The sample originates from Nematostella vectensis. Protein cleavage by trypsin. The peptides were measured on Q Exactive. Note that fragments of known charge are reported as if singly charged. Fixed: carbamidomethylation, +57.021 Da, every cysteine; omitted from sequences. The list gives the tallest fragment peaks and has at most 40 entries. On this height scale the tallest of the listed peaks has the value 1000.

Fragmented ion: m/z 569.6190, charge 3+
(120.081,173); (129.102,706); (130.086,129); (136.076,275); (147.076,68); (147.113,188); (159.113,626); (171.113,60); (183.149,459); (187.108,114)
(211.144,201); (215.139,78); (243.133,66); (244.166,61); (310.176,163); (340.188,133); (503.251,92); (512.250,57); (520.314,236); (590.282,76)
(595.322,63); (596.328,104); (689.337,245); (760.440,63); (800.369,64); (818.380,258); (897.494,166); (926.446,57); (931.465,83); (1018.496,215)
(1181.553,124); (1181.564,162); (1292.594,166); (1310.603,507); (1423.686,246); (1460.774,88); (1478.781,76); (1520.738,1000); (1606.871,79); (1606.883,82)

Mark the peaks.
147.113: y1+ | 244.166: y2+ | 818.380: y6+ | 931.465: y7+ | 1181.564: y9+ | 1310.603: y10+ | 1423.686: y11+ | 1520.738: y12+ | 187.108: b2+ | 1018.496: b9+ | 129.102: y1-H2O+ | 130.086: y1-NH3+ | 800.369: y6-H2O+ | 1292.594: y10-H2O+ | 159.113: a2+ | 183.149: int. PI-CO | 211.144: int. PI | 215.139: int. IE-CO | 243.133: int. IE | 340.188: int. PIE | 503.251: int. PIEY | 590.282: int. PIEYS | 136.076: imm Y

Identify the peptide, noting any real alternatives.
SVPIEYSIECERPK - 99%

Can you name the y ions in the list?
y1, y2, y6, y7, y9, y10, y11 and y12.

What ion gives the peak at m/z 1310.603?
Identity of m/z 1310.603: y10+ - the last 10 residues (EYSIECERPK), charge 1+.

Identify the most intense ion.
Peak at m/z 1520.738, assigned y12+: the last 12 residues (PIEYSIECERPK), charge 1+.